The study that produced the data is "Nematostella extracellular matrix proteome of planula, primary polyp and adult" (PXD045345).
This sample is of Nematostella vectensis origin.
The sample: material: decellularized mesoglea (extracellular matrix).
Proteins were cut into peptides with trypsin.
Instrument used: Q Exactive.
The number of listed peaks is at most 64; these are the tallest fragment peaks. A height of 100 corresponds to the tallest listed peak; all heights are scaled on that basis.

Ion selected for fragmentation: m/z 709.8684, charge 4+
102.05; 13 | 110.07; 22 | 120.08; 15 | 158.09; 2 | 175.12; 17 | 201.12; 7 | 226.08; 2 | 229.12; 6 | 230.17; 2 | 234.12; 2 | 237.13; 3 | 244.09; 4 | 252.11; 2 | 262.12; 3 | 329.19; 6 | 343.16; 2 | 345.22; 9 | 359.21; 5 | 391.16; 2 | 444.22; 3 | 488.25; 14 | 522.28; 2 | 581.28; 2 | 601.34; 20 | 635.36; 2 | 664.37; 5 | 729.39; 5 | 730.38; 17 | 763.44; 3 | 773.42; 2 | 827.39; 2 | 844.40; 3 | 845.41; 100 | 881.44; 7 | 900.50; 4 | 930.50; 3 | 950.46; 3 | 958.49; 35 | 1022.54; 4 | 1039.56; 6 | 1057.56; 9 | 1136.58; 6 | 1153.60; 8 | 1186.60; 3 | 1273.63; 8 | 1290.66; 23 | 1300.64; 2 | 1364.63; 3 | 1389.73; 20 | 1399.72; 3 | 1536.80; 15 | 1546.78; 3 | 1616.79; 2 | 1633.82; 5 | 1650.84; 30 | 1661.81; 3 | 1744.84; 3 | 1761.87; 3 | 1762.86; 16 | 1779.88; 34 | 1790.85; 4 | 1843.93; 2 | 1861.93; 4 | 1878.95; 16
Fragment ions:
102.05 → imm E
110.07 → imm H
120.08 → imm F
158.09 → y1-17
175.12 → y1
201.12 → int DI-28
226.08 → int EN-18
229.12 → int DI
230.17 → cleaved tag
234.12 → int NF-28
237.13 → int VH
244.09 → int EN
252.11 → int HN
262.12 → int NF
343.16 → int VEN
345.22 → y3
359.21 → b1
391.16 → int ENF
488.25 → b2
601.34 → b3
729.39 → y7
730.38 → b4
827.39 → b5-18
845.41 → b5
881.44 → y16-18(2+)
930.50 → a6
958.49 → b6
1022.54 → y10-17
1039.56 → y10
1057.56 → b7
1136.58 → y11-17
1153.60 → y11
1186.60 → b8
1273.63 → y12-17
1290.66 → y12
1300.64 → b9
1389.73 → y13
1536.80 → y14
1546.78 → b11
1633.82 → y15-17
1650.84 → y15
1761.87 → y16-18
1762.86 → y16-17
1779.88 → y16
1861.93 → y17-17
1878.95 → y17
Top hit: [+229.1629]-EELEDIVENFVHNGPRPASEGIR (confidence 99%)
Modified residues: a TMT 6/10/11-plex tag on the N-terminus | Monoisotopic mass: 2835.4354 Da | Explained intensity: 91% | Bonds covered: 16 of 22 | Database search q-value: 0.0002 | Protein match: Class II aldolase/adducin N-terminal domain-containing protein (NEMVEDRAFT_v1g99928, A7S0I1) | Residues: 26-48 | Species: Nematostella vectensis | Neutral mass: 2835.444 Da